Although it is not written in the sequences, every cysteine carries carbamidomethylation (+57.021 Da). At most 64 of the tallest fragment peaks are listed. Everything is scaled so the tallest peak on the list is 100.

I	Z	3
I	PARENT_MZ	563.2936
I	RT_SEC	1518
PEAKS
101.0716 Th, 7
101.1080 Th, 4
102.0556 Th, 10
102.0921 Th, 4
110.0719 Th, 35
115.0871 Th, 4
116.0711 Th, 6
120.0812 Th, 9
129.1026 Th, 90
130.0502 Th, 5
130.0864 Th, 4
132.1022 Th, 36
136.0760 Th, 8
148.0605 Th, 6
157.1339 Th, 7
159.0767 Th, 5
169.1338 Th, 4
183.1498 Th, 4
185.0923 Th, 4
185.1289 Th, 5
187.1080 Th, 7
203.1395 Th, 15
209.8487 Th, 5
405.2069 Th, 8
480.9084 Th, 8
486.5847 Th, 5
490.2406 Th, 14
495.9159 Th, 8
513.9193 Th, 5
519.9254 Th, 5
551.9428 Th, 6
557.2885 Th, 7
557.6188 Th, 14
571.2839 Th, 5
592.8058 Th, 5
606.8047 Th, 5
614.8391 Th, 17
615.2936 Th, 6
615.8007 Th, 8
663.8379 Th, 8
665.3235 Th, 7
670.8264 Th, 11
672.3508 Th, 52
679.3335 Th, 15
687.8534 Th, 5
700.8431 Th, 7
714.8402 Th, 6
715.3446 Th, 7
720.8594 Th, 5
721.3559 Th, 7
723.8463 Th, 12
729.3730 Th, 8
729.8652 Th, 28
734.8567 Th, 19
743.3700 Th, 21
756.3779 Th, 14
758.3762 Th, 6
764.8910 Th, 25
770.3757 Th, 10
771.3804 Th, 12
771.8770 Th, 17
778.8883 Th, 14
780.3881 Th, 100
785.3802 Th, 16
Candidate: KTDDRVVEREEQAI
Estimated probability: 99%
Calculated monoisotopic mass: 1686.8537 Da
Precursor error: +3.1 ppm
Intensity explained: 50%
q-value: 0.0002
Precursor neutral mass: 1686.859 Da
Peak annotations:
ion	m/z
Imm-Q	101.0716
a1	101.1080
Imm-E	102.0556
y1	132.1022
y2-H2O	185.1289
y2	203.1395
parent-H2O 3+	557.2885
parent-NH3 3+	557.6188
y10 2+	614.8391
y11-NH3 2+	663.8379
b11-NH3 2+	670.8264
y11 2+	672.3508
y12-H2O 2+	720.8594
y12-NH3 2+	721.3559
y12 2+	729.8652
b12-NH3 2+	734.8567
b12 2+	743.3700
b13-NH3 2+	770.3757
y13-H2O 2+	771.3804
y13-NH3 2+	771.8770
b13 2+	778.8883
y13 2+	780.3881

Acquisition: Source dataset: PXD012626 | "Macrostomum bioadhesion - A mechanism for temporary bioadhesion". The sample comes from Macrostomum lignano. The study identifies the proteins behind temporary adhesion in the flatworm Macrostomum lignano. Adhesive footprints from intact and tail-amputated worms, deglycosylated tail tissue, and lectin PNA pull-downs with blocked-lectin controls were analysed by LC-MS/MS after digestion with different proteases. The sample: strain: DV1; material: tail tissue; extract: deglycosylated. Peptides were produced with Lys-N as the protease. Measured on Q Exactive (HCD).